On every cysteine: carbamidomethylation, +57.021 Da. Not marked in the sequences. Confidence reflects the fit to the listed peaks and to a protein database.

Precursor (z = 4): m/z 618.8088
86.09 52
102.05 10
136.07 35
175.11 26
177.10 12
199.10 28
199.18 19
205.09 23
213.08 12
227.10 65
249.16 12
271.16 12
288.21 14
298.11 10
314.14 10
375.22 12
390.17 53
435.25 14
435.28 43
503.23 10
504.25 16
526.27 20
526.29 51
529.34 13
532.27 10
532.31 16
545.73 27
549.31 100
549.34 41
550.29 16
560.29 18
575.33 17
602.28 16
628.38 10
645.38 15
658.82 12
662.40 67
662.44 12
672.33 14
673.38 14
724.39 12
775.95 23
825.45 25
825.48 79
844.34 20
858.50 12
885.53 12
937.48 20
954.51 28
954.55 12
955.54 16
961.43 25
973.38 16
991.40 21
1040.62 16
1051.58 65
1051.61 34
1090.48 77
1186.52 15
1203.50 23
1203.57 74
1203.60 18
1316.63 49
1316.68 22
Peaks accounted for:
ion	m/z
y16++	937.48
b10	1090.48
b10++	545.73
b11 +L	1203.57
b11++	602.28
b12 +L	1316.63
b12++	658.82
Proposed sequence: CSHLTDAGFTLLARNCHELEK
P(correct): 35%
Next best: none

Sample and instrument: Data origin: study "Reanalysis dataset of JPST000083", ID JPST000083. The material is from Homo sapiens. Conditions of this sample: strain: 414C2 induced pluripotent stem cell line; material: cells. Peptides were produced with trypsin as the protease. Acquisition was done on TripleTOF 5600.